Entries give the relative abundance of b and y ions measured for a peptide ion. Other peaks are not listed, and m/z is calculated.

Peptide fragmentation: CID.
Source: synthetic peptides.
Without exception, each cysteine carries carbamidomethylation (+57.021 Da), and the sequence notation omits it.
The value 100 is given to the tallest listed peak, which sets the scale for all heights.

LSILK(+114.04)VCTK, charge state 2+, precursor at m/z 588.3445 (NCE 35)
```text
• 201.123|7 [b2]
• 248.160|9 [y2]
• 314.207|14 [b3]
• 375.202|4 [y5(2+)]
• 384.753|2 [b6(2+)]
• 408.191|40 [y3]
• 427.292|10 [b4]
• 431.744|18 [y6(2+)]
• 464.768|3 [b7(2+)]
• 488.286|89 [y7(2+)]
• 507.260|58 [y4]
• 515.292|8 [b8(2+)]
• 531.802|100 [y8(2+)]
• 669.429|38 [b5]
• 749.397|66 [y5]
• 768.498|37 [b6]
• 862.482|49 [y6]
• 928.528|14 [b7]
• 975.566|14 [y7]
• 1029.576|16 [b8]
• 1062.598|3 [y8]
```

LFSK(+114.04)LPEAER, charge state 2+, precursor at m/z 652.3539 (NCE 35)
```text
• 261.160|8 [b2]
• 304.162|2 [y2]
• 348.192|4 [b3]
• 357.693|7 [y6(2+)]
• 375.199|7 [y3]
• 465.258|3 [b7(2+)]
• 478.762|6 [y7(2+)]
• 504.241|24 [y4]
• 522.278|42 [y8(2+)]
• 565.298|2 [b9(2+)]
• 590.330|16 [b4]
• 595.812|41 [y9(2+)]
• 601.294|100 [y5]
• 703.414|53 [b5]
• 714.378|41 [y6]
• 800.466|2 [b6]
• 929.509|5 [b7]
• 956.516|6 [y7]
• 1000.546|3 [b8]
• 1043.548|15 [y8]
• 1129.589|3 [b9]
```

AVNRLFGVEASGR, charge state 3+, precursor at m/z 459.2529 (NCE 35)
```text
• 171.113|6 [b2]
• 175.119|4 [y1]
• 232.140|12 [y2]
• 260.130|8 [y5(2+)]
• 285.156|2 [b3]
• 309.664|10 [y6(2+)]
• 319.172|38 [y3]
• 338.175|10 [y7(2+)]
• 351.208|11 [b6(2+)]
• 379.719|15 [b7(2+)]
• 390.210|78 [y4]
• 411.709|9 [y8(2+)]
• 429.253|67 [b8(2+)]
• 441.257|18 [b4]
• 493.775|61 [b9(2+)]
• 519.252|100 [y5]
• 529.293|31 [b10(2+)]
• 546.301|3 [y10(2+)]
• 554.341|9 [b5]
• 572.809|15 [b11(2+)]
• 601.320|3 [b12(2+)]
• 603.323|43 [y11(2+)]
• 618.321|3 [y6]
• 652.857|2 [y12(2+)]
• 675.342|18 [y7]
• 701.409|17 [b6]
• 758.431|21 [b7]
• 822.410|2 [y8]
• 857.499|16 [b8]
```

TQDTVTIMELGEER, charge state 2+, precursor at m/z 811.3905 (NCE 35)
```text
• 230.114|2 [b2]
• 304.162|6 [y2]
• 345.140|9 [b3]
• 433.204|11 [y3]
• 446.188|6 [b4]
• 490.226|38 [y4]
• 539.266|2 [y9(2+)]
• 545.257|14 [b5]
• 588.800|2 [y10(2+)]
• 603.310|23 [y5]
• 639.324|2 [y11(2+)]
• 646.304|8 [b6]
• 696.837|5 [y12(2+)]
• 732.352|40 [y6]
• 759.388|25 [b7]
• 760.867|7 [y13(2+)]
• 863.393|82 [y7]
• 890.429|11 [b8]
• 976.477|28 [y8]
• 1019.471|8 [b9]
• 1077.525|100 [y9]
• 1132.555|12 [b10]
• 1176.593|20 [y10]
• 1189.577|5 [b11]
• 1277.641|8 [y11]
• 1318.620|4 [b12]
• 1392.667|21 [y12]
• 1447.662|2 [b13]
```

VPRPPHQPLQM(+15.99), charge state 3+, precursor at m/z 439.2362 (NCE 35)
```text
• 166.053|18 [y1]
• 294.112|5 [y2]
• 342.701|2 [b6(2+)]
• 406.730|8 [b7(2+)]
• 407.196|5 [y3]
• 433.713|5 [y7(2+)]
• 504.249|2 [y4]
• 511.798|40 [b9(2+)]
• 560.290|1 [y9(2+)]
• 575.828|100 [b10(2+)]
• 608.816|9 [y10(2+)]
```

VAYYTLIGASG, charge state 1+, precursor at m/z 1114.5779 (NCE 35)
```text
• 517.298|2 [y6]
• 618.346|2 [y7]
• 711.371|26 [b6]
• 781.409|3 [y8]
• 824.455|56 [b7]
• 881.477|23 [b8]
• 944.472|2 [y9]
• 952.514|100 [b9]
• 1015.509|1 [y10]
• 1039.546|80 [b10]
```

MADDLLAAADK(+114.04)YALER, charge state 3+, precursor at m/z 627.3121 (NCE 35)
```text
• 203.085|7 [b2]
• 304.162|7 [y2]
• 318.112|4 [b3]
• 417.246|12 [y3]
• 433.139|5 [b4]
• 447.246|6 [y6(2+)]
• 488.283|16 [y4]
• 504.759|8 [y7(2+)]
• 540.278|15 [y8(2+)]
• 546.223|7 [b5]
• 575.796|18 [y9(2+)]
• 611.315|60 [y10(2+)]
• 615.295|4 [b11(2+)]
• 651.346|18 [y5]
• 659.307|7 [b6]
• 667.857|32 [y11(2+)]
• 724.399|17 [y12(2+)]
• 730.344|6 [b7]
• 781.912|23 [y13(2+)]
• 801.381|5 [b8]
• 839.426|100 [y14(2+)]
• 853.409|1 [b15(2+)]
• 872.418|3 [b9]
• 874.944|64 [y15(2+)]
• 893.484|4 [y6]
• 987.445|2 [b10]
• 1008.511|4 [y7]
• 1079.548|4 [y8]
• 1150.585|4 [y9]
• 1221.622|3 [y10]
```

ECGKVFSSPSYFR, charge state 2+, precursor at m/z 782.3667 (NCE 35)
```text
• 290.081|2 [b2]
• 322.187|2 [y2]
• 347.102|1 [b3]
• 475.197|4 [b4]
• 485.251|2 [y3]
• 495.738|1 [y8(2+)]
• 572.283|3 [y4]
• 574.265|16 [b5]
• 609.319|3 [y10(2+)]
• 637.830|13 [y11(2+)]
• 669.336|30 [y5]
• 695.311|2 [b12(2+)]
• 717.845|28 [y12(2+)]
• 721.334|9 [b6]
• 756.367|33 [y6]
• 808.366|3 [b7]
• 843.400|46 [y7]
• 895.398|5 [b8]
• 990.468|100 [y8]
• 992.451|2 [b9]
• 1089.536|58 [y9]
• 1217.631|2 [y10]
• 1242.546|2 [b11]
• 1274.653|7 [y11]
• 1389.614|2 [b12]
```

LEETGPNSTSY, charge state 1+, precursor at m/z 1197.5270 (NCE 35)
```text
• 370.161|5 [y3]
• 372.177|2 [b3]
• 457.193|12 [y4]
• 473.224|3 [b4]
• 530.246|4 [b5]
• 571.236|2 [y5]
• 627.298|5 [b6]
• 668.289|84 [y6]
• 725.310|100 [y7]
• 741.341|26 [b7]
• 826.358|87 [y8]
• 828.373|34 [b8]
• 929.421|50 [b9]
• 955.400|64 [y9]
• 1016.453|44 [b10]
• 1084.443|4 [y10]
```

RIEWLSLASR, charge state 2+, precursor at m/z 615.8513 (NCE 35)
```text
• 175.119|6 [y1]
• 262.151|3 [y2]
• 270.192|7 [b2]
• 333.188|3 [y3]
• 393.219|3 [b6(2+)]
• 399.235|44 [b3]
• 446.272|6 [y4]
• 449.761|3 [b7(2+)]
• 485.279|4 [b8(2+)]
• 528.795|4 [b9(2+)]
• 533.304|18 [y5]
• 585.314|15 [b4]
• 646.388|15 [y6]
• 698.398|24 [b5]
• 785.430|21 [b6]
• 832.468|100 [y7]
• 898.515|35 [b7]
• 961.510|36 [y8]
• 969.552|44 [b8]
• 1056.584|38 [b9]
• 1074.594|56 [y9]
```